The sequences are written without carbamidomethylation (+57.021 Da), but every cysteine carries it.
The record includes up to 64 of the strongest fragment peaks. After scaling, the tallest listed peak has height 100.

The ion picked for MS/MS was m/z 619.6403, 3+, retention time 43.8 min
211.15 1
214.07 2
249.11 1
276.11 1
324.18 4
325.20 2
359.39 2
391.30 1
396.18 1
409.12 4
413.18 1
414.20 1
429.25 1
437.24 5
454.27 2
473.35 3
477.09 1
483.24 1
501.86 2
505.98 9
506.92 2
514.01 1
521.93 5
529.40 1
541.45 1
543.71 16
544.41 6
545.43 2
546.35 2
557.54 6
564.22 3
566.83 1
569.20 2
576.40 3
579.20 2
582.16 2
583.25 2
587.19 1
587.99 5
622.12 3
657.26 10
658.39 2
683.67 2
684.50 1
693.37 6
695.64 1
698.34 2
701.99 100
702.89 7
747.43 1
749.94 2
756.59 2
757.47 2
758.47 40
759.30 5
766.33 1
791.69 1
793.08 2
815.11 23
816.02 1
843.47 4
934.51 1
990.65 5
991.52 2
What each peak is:
521.93: y10(2+)
557.54: y11(2+) +A
701.99: y13(2+) +CE
758.47: y14(2+) +L
505.98: y14(3+)
815.11: y15(2+) +L
543.71: y15(3+)
324.18: b3-18
Candidate peptides:
  EVLLCEAGTDATLAHEK (99%)
Modifications: only the fixed ones
Formula: C78H129N21O29S
Calculated monoisotopic mass: 1855.8986 Da
Share of listed intensity explained: 60%
Bonds covered: 5 of 16
Neutral mass: 1855.899 Da

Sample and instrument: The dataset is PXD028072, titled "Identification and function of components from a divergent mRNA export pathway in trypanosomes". The sample comes from Trypanosoma cruzi Dm28c. Sample details: strain: Dm28c; genotype: wild type. Enzyme used for proteolysis: trypsin. Spectrometer: LTQ Orbitrap XL ETD. Fragments were measured at unit resolution, so match them within 0.5 m/z.